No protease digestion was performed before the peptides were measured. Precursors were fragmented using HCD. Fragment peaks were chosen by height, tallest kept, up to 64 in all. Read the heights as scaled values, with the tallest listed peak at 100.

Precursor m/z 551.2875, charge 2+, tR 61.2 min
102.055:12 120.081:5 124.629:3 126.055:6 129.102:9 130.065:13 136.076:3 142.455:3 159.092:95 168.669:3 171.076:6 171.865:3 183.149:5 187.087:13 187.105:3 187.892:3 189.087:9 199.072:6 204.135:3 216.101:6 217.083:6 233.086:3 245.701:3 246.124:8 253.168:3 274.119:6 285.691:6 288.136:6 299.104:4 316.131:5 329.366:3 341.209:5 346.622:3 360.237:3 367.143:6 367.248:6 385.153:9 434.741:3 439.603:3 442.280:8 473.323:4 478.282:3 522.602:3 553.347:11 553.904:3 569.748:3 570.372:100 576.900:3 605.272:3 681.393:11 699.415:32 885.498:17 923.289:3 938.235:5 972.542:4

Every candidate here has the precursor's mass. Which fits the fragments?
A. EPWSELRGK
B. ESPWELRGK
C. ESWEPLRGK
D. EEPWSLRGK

Answer: C

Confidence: confident, 99%
Marked peaks:
- y(2), 204.14
- y(3), 360.24
- y(4), 473.32
- y(5), 570.37
- y(5)(2+), 285.69
- y(6), 699.42
- y(7), 885.50
- y(8), 972.54
- b(2), 217.08
- y(1)-H2O, 129.10
- y(2)-NH3, 187.11
- y(5)-NH3, 553.35
- y(6)-H2O(2+), 341.21
- y(7)-NH3(2+), 434.74
- b(2)-H2O, 199.07
- b(3)-H2O, 385.15
- a(1), 102.06
- a(2), 189.09
- internal-SW-CO, 246.12
- internal-SW, 274.12
- internal-WE-CO, 288.14
- internal-WE, 316.13
- internal-PLR, 367.25
- imm(W), 159.09